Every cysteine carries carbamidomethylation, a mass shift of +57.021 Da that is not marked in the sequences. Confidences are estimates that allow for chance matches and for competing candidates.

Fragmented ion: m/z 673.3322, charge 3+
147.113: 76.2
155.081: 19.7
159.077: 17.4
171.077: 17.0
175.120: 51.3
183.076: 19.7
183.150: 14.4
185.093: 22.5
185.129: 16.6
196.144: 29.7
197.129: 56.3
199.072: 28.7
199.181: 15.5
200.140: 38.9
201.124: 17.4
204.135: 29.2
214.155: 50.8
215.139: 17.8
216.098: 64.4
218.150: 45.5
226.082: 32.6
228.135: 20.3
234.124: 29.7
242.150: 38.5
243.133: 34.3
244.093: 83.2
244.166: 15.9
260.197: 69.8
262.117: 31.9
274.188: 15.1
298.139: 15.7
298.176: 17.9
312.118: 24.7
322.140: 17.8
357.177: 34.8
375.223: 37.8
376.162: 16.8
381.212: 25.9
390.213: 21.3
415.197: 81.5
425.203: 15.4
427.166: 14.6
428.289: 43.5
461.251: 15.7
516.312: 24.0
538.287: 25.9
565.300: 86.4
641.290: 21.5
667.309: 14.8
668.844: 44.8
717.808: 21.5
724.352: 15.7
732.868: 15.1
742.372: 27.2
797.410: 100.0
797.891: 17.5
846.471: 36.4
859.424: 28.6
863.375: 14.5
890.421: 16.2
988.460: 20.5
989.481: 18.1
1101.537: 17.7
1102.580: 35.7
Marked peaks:
y1 +K	147.11
y2 +G	204.14
y3 +W	390.21
y4 +A	461.25
y11++	668.84
y12++ +Q	732.87
b2 +[Gln->pyro-Glu]-QA	183.08
b3 +E	312.12
b4 +L	425.20
y12-NH3++	724.35
a2	155.08
First choice: [Gln->pyro-Glu]-QAELEQPRLEHQDAWGK
Conf.: high
PTMs: cyclisation to pyroglutamate on the N-terminus | Theoretical neutral mass: 2016.9654 Da | Cleavages seen: 9 of 16 | Source protein: Acyl-CoA dehydrogenase family member 11 (acdh-11, Q9XWZ2) | Position in protein: 89-105 | Order not shown by the fragments: Q1-A2, P7-D13

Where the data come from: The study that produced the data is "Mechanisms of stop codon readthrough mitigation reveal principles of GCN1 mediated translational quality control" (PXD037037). The study's record names Caenorhabditis elegans and Homo sapiens. The proteins had been digested by trypsin. Tandem mass spectra were obtained on Q Exactive HF by means of HCD fragmentation.